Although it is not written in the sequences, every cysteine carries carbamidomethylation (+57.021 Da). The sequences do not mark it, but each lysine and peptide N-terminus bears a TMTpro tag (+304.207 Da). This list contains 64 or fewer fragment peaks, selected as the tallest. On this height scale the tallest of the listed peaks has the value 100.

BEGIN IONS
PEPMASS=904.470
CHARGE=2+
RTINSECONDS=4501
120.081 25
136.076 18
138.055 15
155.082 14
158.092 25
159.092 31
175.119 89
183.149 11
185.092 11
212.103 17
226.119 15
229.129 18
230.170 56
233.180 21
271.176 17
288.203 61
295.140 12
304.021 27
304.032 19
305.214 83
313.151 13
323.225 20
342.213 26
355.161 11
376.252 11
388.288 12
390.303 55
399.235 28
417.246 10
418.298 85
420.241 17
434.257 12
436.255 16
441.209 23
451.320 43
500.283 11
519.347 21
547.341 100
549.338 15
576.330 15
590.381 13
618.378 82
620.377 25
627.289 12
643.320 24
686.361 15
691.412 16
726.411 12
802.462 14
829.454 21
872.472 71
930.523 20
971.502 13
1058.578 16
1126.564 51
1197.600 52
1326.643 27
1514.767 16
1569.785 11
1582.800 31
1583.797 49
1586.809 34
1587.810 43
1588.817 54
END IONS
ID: LEAPSQQWM[Oxidation]ELR
Estimated probability: 99%
Lower-ranked matches: none
PTMs: oxidation on M9; Calculated mass: 1806.9259 Da; Intensity explained: 56%; Stretches of unproven order: P4-S5, W8-M9
Labelled peaks: [(158.092, "y1-NH3"), (159.092, "imm. W"), (175.119, "y1"), (271.176, "y2-NH3"), (288.203, "y2"), (295.140, "internal PSQ-H2O"), (305.214, "whole tag"), (313.151, "internal PSQ"), (390.303, "a1"), (399.235, "y3-H2O"), (417.246, "y3"), (418.298, "b1"), (441.209, "internal PSQQ"), (500.283, "y4-CH4SO"), (519.347, "a2"), (547.341, "b2"), (590.381, "a3"), (618.378, "b3"), (627.289, "internal PSQQW"), (686.361, "y5-CH4SO"), (802.462, "b5"), (872.472, "p-CH4SO 2+"), (930.523, "b6"), (1058.578, "b7"), (1126.564, "y9-CH4SO"), (1197.600, "y10-CH4SO"), (1326.643, "y11-CH4SO")]

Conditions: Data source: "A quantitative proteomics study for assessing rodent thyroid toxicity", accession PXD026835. The origin of the sample is Rattus norvegicus. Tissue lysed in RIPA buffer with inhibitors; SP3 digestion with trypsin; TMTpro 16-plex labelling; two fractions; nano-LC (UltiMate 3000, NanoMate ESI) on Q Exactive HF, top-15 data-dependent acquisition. Recorded for this sample: strain: Wistar (RjHan:WI), male; material: liver; fraction: 2. Proteins were cut into peptides with trypsin. Which instrument and fragmentation? Q Exactive HF and HCD.